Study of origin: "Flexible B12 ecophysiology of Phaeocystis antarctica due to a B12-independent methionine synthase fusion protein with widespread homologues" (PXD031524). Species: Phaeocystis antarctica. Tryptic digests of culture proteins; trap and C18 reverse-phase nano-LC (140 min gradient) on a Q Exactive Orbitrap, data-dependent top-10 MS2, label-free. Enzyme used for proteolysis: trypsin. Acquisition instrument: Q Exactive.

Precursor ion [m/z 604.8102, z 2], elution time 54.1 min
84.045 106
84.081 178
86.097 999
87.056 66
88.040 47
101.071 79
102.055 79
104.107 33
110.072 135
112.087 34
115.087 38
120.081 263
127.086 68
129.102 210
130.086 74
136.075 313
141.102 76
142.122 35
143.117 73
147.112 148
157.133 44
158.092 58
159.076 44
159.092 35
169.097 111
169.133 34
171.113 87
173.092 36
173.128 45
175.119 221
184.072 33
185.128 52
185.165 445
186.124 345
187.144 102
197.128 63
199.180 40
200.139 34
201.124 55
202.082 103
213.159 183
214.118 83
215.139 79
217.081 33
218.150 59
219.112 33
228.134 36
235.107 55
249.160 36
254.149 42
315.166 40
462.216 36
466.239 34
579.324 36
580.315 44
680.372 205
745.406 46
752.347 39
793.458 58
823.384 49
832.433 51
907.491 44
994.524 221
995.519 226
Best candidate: NVYSGLIEDAK (prob. 0.99)
Formula: C53H85N13O19; Theoretical neutral mass: 1207.6085 Da; Precursor error: -2.2 ppm; Explained intensity: 44%; Cleavages seen: 6 of 10; Protein's organism: Phaeocystis antarctica; Precursor neutral mass: 1207.606 Da
Peaks accounted for:
* 84.045 = immonium E-H2O
* 84.081 = immonium K-NH3
* 86.097 = immonium L/I
* 87.056 = a1
* 88.040 = immonium D
* 102.055 = immonium E
* 129.102 = y1-H2O
* 130.086 = y1-NH3
* 136.075 = immonium Y
* 147.112 = y1
* 186.124 = a2
* 200.139 = y2-H2O
* 201.124 = y2-NH3
* 214.118 = b2
* 218.150 = y2
* 315.166 = y3-H2O
* 462.216 = y4
* 745.406 = y7
* 832.433 = y8
Looks chimeric with: VLSNITLQYR, 2+, precursor 603.85. Ions: y1 175.119, b2 213.159, y3 466.239, y4 579.324, y5 680.372, y6 793.458, y8 994.524